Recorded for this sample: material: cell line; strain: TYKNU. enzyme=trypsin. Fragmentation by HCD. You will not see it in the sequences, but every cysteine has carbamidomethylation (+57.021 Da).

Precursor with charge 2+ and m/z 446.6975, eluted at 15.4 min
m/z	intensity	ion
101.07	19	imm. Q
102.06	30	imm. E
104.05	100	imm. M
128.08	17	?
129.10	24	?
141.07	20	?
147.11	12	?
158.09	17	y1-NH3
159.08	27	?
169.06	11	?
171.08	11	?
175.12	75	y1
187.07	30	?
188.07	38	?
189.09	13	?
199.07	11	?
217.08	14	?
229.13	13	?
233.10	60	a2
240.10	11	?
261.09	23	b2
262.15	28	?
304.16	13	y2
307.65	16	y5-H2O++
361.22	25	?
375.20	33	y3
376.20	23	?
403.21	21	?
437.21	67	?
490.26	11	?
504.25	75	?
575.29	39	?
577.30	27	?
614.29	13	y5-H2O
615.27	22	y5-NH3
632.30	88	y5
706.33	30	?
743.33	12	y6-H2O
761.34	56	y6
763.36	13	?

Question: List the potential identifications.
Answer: MEQEAER
ID confidence: 90%
Close rivals: none